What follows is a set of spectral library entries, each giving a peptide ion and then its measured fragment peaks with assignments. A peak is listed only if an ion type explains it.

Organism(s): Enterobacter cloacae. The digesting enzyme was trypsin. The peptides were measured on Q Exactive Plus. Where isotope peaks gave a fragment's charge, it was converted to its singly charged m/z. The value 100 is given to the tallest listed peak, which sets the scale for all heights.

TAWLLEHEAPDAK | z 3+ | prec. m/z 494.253
70.07 17 immonium P
74.06 26 y1(2+)
84.05 14 immonium E-H2O
84.08 22 immonium K-NH3
86.10 100 immonium L/I
88.04 9 immonium D
102.06 7 immonium E
110.07 38 immonium H
129.10 94 y1-H2O
130.09 11 y1-NH3
145.10 56 a2
147.11 26 y1
159.09 28 immonium W
173.09 19 b2
200.14 6 y2-H2O
201.12 7 y2-NH3
218.15 25 y2
284.12 9 int. APD
430.23 9 y4
501.27 6 y5
630.31 4 y6
767.37 13 y7
1009.49 5 y9
1122.58 5 y10
Posterior probability: 0.99

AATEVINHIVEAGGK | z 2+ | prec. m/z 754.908
110.07 40 immonium H
115.09 19 a2
129.10 67 y1-H2O
130.09 16 y1-NH3
143.08 29 b2
147.11 35 y1
186.12 9 y2-H2O
204.13 43 y2
226.12 34 b3-H2O
231.10 23 int. TE
244.13 39 b3
261.15 49 y3
330.16 9 int. TEV
332.20 55 y4
355.16 50 b4-H2O
365.19 17 int. INH
373.17 61 b4
401.20 14 int. ATEV
454.23 24 b5-H2O
461.23 32 y5
472.24 39 b5
560.31 63 y6
568.82 33 y11(2+)
673.39 24 y7
810.46 49 y8
836.42 30 b8
924.49 100 y9
949.51 21 b9
1037.58 73 y10
1048.57 18 b10
1177.62 21 b11
1248.65 19 b12
1265.66 13 y12
1366.73 51 y13
Posterior probability: 0.99